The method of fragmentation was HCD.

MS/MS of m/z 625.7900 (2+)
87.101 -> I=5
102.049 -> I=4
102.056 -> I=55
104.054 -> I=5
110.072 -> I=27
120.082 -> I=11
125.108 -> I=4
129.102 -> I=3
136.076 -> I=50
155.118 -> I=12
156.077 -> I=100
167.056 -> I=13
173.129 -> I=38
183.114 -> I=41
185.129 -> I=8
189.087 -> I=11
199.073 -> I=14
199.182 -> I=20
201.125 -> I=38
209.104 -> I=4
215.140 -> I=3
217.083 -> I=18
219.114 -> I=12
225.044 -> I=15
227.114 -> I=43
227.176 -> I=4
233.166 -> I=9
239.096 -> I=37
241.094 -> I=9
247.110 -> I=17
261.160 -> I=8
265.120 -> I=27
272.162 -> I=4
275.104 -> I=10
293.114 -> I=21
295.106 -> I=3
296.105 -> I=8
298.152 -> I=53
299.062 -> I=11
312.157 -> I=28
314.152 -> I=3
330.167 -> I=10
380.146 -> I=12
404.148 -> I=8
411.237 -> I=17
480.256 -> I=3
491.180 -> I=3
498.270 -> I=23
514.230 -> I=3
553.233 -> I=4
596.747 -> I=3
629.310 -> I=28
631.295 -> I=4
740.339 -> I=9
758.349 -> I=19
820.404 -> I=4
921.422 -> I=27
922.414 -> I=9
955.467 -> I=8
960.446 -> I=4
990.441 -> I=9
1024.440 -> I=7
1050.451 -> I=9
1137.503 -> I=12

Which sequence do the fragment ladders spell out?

At charge 2+, a precursor m/z of 625.7900 gives a neutral mass of 1249.565 Da.

We read the y series from the C-terminus, starting from water plus a proton (19.018):
y1 156.077: +137.059 = H
y2 227.114: +71.037 = A
y3 298.152: +71.038 = A
y4 411.237: +113.085 = L/I
y5 498.270: +87.033 = S
y6 629.310: +131.040 = M
y7 758.349: +129.039 = E
y8 921.422: +163.073 = Y
y9 1050.451: +129.029 = E
y10 1137.503: +87.052 = S
Gap from the last y ion to MH+: 113.07 = L/I

For the b series, read from the N-terminus and start from a proton (1.007):
b2 201.125: +200.118 = a gap consistent with L/I + S, or T + V
b3 330.167: +129.042 = E

The peptide assignment is LSEYEMSIAAH, for which the calculated mass is 1249.565 Da. The steps do not tell L from I, so the letters chosen there are not shown by the ladders.

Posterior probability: 99%
What each peak is: 102.06 [Imm-E], 104.05 [Imm-M], 110.07 [Imm-H], 136.08 [Imm-Y], 156.08 [y1+], 173.13 [a2+], 183.11 [b2-H2O+], 185.13 [int(IA)], 189.09 [int(SE-CO)], 199.07 [int(SE-H2O)], 201.13 [b2+], 209.10 [y2-H2O+], 217.08 [int(SE)], 227.11 [y2+], 265.12 [int(EY-CO)], 272.16 [int(SIA)], 275.10 [int(EY-H2O)], 293.11 [int(EY)], 298.15 [y3+], 312.16 [b3-H2O+], 330.17 [b3+], 380.15 [int(SEY)], 411.24 [y4+], 480.26 [y5-H2O+], 498.27 [y5+], 629.31 [y6+], 740.34 [y7-H2O+], 758.35 [y7+], 921.42 [y8+], 1050.45 [y9+], 1137.50 [y10+]